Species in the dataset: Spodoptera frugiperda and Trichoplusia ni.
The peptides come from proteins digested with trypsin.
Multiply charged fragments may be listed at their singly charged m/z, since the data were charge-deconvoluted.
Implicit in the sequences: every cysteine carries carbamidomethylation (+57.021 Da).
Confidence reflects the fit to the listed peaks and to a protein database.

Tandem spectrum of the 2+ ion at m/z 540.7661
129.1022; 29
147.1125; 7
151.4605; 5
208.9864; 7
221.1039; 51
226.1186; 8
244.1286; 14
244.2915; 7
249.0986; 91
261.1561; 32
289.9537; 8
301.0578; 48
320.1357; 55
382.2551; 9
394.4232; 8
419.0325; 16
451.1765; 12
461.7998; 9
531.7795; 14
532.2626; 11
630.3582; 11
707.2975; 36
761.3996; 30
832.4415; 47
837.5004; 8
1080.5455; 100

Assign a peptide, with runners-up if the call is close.
[-17.0265]-QHAMQQLNK
Posterior probability: 99%

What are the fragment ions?
b2 249.0986, b3 320.1357, a2 221.1039, y7 832.4415, b6 707.2975, y2 261.1561, y6 761.3996, y1-H2O 129.1022, y2-NH3 244.1286, b4 451.1765, y5 630.3582, y1 147.1125

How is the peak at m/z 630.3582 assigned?
m/z 630.3582 is identified as y5, representing the last 5 residues (QQLNK), charge 1+.

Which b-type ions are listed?
b2, b3, b4 and b6.